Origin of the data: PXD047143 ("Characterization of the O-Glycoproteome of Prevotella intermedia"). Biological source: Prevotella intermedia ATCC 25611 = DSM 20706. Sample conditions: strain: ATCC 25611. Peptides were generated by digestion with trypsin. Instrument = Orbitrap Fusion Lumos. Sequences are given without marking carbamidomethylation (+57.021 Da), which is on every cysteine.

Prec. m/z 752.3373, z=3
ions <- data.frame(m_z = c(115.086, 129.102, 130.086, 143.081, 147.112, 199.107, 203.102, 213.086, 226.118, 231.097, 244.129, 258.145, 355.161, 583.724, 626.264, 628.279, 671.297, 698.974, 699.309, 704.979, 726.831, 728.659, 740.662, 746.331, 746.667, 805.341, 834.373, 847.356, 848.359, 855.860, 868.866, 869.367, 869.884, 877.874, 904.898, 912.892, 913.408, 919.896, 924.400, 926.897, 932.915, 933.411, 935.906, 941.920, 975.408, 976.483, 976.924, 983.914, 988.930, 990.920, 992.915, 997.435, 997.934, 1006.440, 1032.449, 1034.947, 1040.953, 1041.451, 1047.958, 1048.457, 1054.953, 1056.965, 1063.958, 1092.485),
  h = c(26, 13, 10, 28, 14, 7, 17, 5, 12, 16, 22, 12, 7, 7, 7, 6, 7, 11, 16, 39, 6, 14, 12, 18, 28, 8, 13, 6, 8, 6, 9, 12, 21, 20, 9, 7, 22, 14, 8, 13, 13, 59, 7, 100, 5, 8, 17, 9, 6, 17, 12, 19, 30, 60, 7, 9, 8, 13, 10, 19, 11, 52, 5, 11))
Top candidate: none found